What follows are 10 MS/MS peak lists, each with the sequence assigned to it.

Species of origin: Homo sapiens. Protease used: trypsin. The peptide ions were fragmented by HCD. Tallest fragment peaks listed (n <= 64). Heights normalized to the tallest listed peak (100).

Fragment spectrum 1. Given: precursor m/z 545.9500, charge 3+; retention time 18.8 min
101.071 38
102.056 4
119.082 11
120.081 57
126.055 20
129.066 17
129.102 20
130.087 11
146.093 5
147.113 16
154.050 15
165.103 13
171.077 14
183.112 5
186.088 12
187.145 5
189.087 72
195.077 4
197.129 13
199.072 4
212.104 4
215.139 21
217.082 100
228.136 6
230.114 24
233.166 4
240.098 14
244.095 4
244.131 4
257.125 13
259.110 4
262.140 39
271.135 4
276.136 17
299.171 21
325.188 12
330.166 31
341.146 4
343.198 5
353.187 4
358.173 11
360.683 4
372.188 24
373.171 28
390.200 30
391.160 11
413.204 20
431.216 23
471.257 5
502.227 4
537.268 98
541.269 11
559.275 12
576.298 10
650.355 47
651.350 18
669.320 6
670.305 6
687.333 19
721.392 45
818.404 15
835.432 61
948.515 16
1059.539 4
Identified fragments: 147.11 = y1 +K | 262.14 = y2 +D | 390.20 = y3 +Q | 537.27 = y4 +F | 650.36 = y5 +L | 721.39 = y6 +A | 835.43 = y7 +N | 948.52 = y8 +L | 217.08 = b2 +SE | 330.17 = b3 +L | 431.22 = b4 +T | 559.28 = b5 +Q | 687.33 = b6 +Q | 129.10 = y1-H2O | 130.09 = y1-NH3 | 244.13 = y2-H2O | 372.19 = y3-H2O | 373.17 = y3-NH3 | 818.40 = y7-NH3 | 1059.54 = y9-NH3 | 199.07 = b2-H2O | 413.20 = b4-H2O | 541.27 = b5-H2O | 669.32 = b6-H2O | 670.31 = b6-NH3 | 189.09 = a2 | 186.09 = internal-NA | 187.15 = internal-LT-CO | 197.13 = internal-LT-H2O | 212.10 = internal-TQ-H2O | 215.14 = internal-LT | 228.14 = internal-LN | 230.11 = internal-TQ | 244.10 = internal-QD | 257.13 = internal-QQ | 276.14 = internal-FQ | 299.17 = internal-LNA | 325.19 = internal-LTQ-H2O | 343.20 = internal-LTQ | 358.17 = internal-TQQ | 391.16 = internal-FQD | 471.26 = internal-LTQQ | 101.07 = Imm-Q | 102.06 = Imm-E | 120.08 = Imm-F
Best hit: SELTQQLNALFQDK as its M+1 isotope, probability 90%
Source protein: Apolipoprotein A-IV (APOA4, P06727)
Residues: 52-65
Order not shown by the fragments: S1-E2

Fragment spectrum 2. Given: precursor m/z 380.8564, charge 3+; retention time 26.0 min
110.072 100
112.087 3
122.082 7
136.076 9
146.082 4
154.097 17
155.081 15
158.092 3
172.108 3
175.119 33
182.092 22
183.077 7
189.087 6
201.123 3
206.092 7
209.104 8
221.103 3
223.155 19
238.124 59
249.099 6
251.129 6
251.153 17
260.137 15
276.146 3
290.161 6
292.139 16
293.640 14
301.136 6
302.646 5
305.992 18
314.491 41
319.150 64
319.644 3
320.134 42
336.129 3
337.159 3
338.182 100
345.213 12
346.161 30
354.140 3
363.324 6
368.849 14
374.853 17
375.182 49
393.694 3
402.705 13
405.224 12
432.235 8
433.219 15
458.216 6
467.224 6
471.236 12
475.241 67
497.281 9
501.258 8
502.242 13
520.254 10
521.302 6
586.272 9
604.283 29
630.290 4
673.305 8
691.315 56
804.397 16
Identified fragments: 175.12 = y1 +R | 338.18 = y2 +Y | 475.24 = y3 +H | 238.12 = y3^2+ | 604.28 = y4 +E | 302.65 = y4^2+ | 691.32 = y5 +S | 346.16 = y5^2+ | 804.40 = y6 +L | 402.71 = y6^2+ | 471.24 = y7^2+ +H | 314.49 = y7^3+ | 337.16 = b3 +QAH | 158.09 = y1-NH3 | 458.22 = y3-NH3 | 586.27 = y4-H2O | 293.64 = y4-H2O^2+ | 673.31 = y5-H2O | 393.69 = y6-H2O^2+ | 182.09 = b2-H2O | 183.08 = b2-NH3 | 319.15 = b3-H2O | 320.13 = b3-NH3 | 432.24 = b4-H2O | 433.22 = b4-NH3 | 520.25 = b5-NH3 | 260.14 = b5-H2O^2+ | 172.11 = a2 | 374.85 = parent-H2O^3+ | 375.18 = parent-NH3^3+ | 201.12 = internal-LS | 209.10 = internal-AH | 336.13 = internal-SEH-H2O | 354.14 = internal-SEH | 467.22 = internal-HLSE | 110.07 = Imm-H | 112.09 = Imm-R-NH3 | 136.08 = Imm-Y
Best hit: QAHLSEHYR, probability 99%
Source protein: Zinc finger protein 501 (ZNF501, Q96CX3)
Residues: 230-238
Order not shown by the fragments: Q1-A2

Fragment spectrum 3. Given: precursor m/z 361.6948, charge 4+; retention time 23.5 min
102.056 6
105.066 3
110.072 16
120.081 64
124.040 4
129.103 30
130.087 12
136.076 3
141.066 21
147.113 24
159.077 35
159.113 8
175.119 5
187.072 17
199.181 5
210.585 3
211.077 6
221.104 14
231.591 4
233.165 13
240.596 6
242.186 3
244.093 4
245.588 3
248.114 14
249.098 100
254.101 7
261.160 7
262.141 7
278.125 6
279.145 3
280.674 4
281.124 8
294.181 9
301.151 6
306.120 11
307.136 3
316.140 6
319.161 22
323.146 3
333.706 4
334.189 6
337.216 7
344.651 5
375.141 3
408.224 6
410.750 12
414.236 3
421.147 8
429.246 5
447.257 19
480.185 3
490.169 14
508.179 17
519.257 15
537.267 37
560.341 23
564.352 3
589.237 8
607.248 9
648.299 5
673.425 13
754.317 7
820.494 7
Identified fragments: 147.11 = y1 +K | 262.14 = y2 +D | 319.16 = y3 +G | 447.26 = y4 +K | 560.34 = y5 +I | 280.67 = y5^2+ | 673.43 = y6 +L | 337.22 = y6^2+ | 820.49 = y7 +F | 410.75 = y7^2+ | 323.15 = b3 +QGH | 129.10 = y1-H2O | 130.09 = y1-NH3 | 301.15 = y3-H2O | 429.25 = y4-H2O | 306.12 = b3-NH3 | 421.15 = b4-NH3 | 210.59 = b4-H2O^2+ | 211.08 = b4-NH3^2+ | 508.18 = b5-NH3 | 254.10 = b5-H2O^2+ | 607.25 = b6-NH3 | 754.32 = b7-NH3 | 233.17 = internal-FL-CO | 242.19 = internal-IK | 261.16 = internal-FL | 414.24 = internal-IKGD | 110.07 = Imm-H | 120.08 = Imm-F
Best hit: QGHN(deam)SVFLIKGDK, probability 98%
Source protein: Hemopexin (HPX, P02790)
Residues: 103-115
Order not shown by the fragments: Q1-H3, N4-V6

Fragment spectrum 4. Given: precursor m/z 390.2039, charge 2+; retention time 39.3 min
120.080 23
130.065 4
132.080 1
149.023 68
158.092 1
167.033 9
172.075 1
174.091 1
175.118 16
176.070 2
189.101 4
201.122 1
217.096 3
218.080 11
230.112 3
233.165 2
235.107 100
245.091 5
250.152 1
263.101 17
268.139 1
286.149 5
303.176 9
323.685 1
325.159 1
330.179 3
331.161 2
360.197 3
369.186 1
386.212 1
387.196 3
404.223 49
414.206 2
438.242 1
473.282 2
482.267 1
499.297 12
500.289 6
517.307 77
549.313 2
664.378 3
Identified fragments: 175.12 = y1 +R | 303.18 = y2 +Q | 404.22 = y3 +T | 517.31 = y4 +L | 664.38 = y5 +F | 263.10 = b2 +N(deam)F | 158.09 = y1-NH3 | 286.15 = y2-NH3 | 386.21 = y3-H2O | 387.20 = y3-NH3 | 499.30 = y4-H2O | 250.15 = y4-H2O^2+ | 323.69 = y5-H2O^2+ | 245.09 = b2-H2O | 235.11 = a2 | 230.11 = internal-TQ | 120.08 = Imm-F
Best hit: N(deam)FLTQR, probability 99%
Source protein: Uncharacterized protein C10orf62 (C10orf62, Q5T681)
Residues: 181-186
Order not shown by the fragments: none

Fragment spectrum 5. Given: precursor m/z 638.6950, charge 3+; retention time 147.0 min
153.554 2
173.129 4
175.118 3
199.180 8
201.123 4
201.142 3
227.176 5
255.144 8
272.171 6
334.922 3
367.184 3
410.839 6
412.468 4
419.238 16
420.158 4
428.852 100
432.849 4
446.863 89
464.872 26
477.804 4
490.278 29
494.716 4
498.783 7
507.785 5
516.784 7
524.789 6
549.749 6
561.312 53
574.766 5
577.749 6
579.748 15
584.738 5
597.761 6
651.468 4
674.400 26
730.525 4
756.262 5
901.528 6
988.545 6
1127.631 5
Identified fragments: 175.12 = y1 +R | 272.17 = y2 +P | 419.24 = y3 +F | 490.28 = y4 +A | 561.31 = y5 +A | 674.40 = y6 +L | 901.53 = y9 +GGL | 988.55 = y10 +S | 227.18 = b2 +LL | 255.14 = y2-NH3 | 199.18 = a2
Best hit: LLSLELDAASGGLLAAFPR, probability 99%
Source protein: Semaphorin-6B (SEMA6B, Q9H3T3)
Residues: 498-516
Order not shown by the fragments: S3-A9, G11-L13

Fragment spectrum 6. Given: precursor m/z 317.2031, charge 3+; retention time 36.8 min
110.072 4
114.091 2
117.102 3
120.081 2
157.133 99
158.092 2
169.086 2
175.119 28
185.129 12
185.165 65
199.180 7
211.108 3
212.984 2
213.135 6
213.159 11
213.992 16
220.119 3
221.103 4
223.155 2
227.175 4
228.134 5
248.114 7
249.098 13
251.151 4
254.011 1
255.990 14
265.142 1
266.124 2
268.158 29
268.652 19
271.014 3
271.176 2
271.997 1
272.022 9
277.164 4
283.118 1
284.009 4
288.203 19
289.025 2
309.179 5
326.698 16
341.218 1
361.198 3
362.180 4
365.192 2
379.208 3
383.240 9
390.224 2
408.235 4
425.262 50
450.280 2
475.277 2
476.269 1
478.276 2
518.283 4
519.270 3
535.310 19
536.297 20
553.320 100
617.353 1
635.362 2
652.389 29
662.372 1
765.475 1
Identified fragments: 175.12 = y1 +R | 288.20 = y2 +L | 425.26 = y3 +H | 213.14 = y3^2+ | 553.32 = y4 +Q | 277.16 = y4^2+ | 652.39 = y5 +V | 326.70 = y5^2+ | 765.48 = y6 +L | 383.24 = y6^2+ | 185.13 = b2 +AI | 158.09 = y1-NH3 | 271.18 = y2-NH3 | 408.24 = y3-NH3 | 535.31 = y4-H2O | 536.30 = y4-NH3 | 268.65 = y4-NH3^2+ | 635.36 = y5-NH3 | 157.13 = a2 | 185.17 = internal-LV-CO | 199.18 = internal-IL-CO | 213.16 = internal-LV | 223.16 = internal-HL-CO | 227.18 = internal-IL | 228.13 = internal-VQ | 251.15 = internal-HL | 266.12 = internal-QH | 341.22 = internal-LVQ | 365.19 = internal-VQH | 379.21 = internal-QHL | 478.28 = internal-LVQH | 110.07 = Imm-H
Best hit: AILVQHLR, probability 99%
Source protein: Zinc finger protein 501 (ZNF501, Q96CX3)
Residues: 91-98
Order not shown by the fragments: A1-I2

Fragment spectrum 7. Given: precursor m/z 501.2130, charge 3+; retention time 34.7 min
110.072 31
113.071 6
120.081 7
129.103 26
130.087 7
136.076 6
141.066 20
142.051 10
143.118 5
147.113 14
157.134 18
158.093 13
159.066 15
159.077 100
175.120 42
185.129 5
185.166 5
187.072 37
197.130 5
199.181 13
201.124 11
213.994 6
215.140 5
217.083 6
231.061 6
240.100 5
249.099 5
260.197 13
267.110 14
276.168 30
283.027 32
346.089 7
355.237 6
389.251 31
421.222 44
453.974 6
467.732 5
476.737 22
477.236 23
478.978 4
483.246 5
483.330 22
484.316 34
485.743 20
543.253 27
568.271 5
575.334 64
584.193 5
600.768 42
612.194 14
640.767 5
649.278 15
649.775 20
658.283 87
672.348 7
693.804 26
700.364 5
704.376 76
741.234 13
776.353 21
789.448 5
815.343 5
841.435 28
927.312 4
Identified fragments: 175.12 = y1 +R | 276.17 = y2 +T | 389.25 = y3 +I | 575.33 = y4 +W | 704.38 = y5 +E | 841.44 = y6 +H | 421.22 = y6^2+ | 485.74 = y7^2+ +E | 543.25 = y8^2+ +D | 600.77 = y9^2+ +D | 658.28 = y10^2+ +D | 693.80 = y11^2+ +A | 187.07 = b2 +N(deam)A | 158.09 = y1-NH3 | 476.74 = y7-H2O^2+ | 649.28 = y10-H2O^2+ | 649.78 = y10-NH3^2+ | 159.08 = a2 | 197.13 = internal-IT-H2O | 215.14 = internal-IT | 231.06 = internal-DD | 249.10 = internal-EH-H2O | 267.11 = internal-EH | 346.09 = internal-DDD | 110.07 = Imm-H | 477.24 = y7-H2O^2+ isotope
Best hit: N(deam)ADDDEHEWITR, probability 99%
Source protein: MORN repeat-containing protein 5 (MORN5, Q5VZ52)
Residues: 145-156
Order not shown by the fragments: none

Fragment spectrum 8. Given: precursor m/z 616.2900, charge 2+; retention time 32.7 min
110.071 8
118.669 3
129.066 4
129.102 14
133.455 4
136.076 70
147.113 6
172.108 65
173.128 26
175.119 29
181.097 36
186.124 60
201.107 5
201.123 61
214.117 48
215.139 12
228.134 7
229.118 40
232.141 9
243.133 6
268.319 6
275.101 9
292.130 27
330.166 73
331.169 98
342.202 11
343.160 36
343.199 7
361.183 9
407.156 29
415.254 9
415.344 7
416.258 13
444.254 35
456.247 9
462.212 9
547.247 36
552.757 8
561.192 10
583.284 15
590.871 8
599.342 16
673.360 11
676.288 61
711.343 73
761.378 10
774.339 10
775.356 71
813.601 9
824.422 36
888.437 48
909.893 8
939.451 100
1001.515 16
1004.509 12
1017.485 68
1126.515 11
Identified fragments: 175.12 = y1 +R | 232.14 = y2 +G | 361.18 = y3 +E | 547.25 = y5 +GE | 676.29 = y6 +E | 775.36 = y7 +V | 888.44 = y8 +L | 1017.49 = y9 +E | 214.12 = b2 +NV | 343.16 = b3 +E | 456.25 = b4 +L | 186.12 = a2 | 342.20 = internal-VEL
Best hit: NVELVEGEEGR as its M+1 isotope, probability 90%
Source protein: Hexokinase-2 (HK2, P52789)
Residues: 692-702
Order not shown by the fragments: N1-V2, G7-E8

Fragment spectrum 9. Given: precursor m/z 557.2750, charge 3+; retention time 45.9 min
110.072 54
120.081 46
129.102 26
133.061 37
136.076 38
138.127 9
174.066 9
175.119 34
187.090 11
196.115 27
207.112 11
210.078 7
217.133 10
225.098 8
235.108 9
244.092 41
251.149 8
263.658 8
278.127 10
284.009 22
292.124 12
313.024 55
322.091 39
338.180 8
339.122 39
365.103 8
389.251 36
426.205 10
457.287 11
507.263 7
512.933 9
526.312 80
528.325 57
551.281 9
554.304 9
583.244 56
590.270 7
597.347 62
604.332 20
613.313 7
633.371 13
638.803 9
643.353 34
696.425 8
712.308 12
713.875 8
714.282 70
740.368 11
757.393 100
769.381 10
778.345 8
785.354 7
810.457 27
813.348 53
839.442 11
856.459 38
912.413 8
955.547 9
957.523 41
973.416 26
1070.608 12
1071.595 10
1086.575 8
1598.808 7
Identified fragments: 175.12 = y1 +R | 389.25 = y3 +TL | 526.31 = y4 +H | 263.66 = y4^2+ | 597.35 = y5 +A | 810.46 = y7 +NV | 957.52 = y8 +F | 1070.61 = y9 +L | 604.33 = y10^2+ +H | 244.09 = b2 +DQ | 712.31 = b6 | 973.42 = b8 +FN | 338.18 = internal-SHL | 110.07 = Imm-H | 120.08 = Imm-F
Best hit: DQMSHLFNVAHTLR as its M+1 isotope, probability 90%
Source protein: Multifunctional protein CAD (CAD, P27708)
Residues: 1935-1948
Order not shown by the fragments: D1-Q2, M3-S4, T12-L13

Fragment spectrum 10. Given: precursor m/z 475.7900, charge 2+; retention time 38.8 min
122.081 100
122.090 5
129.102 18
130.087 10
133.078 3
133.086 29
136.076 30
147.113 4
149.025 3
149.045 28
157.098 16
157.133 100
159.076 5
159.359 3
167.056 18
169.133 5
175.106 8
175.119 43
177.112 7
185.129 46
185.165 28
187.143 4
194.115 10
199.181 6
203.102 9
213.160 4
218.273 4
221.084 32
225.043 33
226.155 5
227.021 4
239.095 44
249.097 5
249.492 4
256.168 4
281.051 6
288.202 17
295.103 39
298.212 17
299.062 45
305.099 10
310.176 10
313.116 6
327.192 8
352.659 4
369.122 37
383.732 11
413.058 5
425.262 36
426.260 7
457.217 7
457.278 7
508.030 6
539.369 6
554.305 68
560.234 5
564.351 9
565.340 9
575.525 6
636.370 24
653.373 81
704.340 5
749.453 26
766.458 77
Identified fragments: 175.12 = y1 +R | 288.20 = y2 +L | 425.26 = y3 +H | 554.31 = y4 +Q(deam) | 653.37 = y5 +V | 327.19 = y5^2+ | 766.46 = y6 +L | 383.73 = y6^2+ | 185.13 = b2 +AI | 298.21 = b3 +L | 157.13 = a2
Best hit: AILVQ(deam)HLR, probability 90%
Source protein: Zinc finger protein 501 (ZNF501, Q96CX3)
Residues: 91-98
Order not shown by the fragments: A1-I2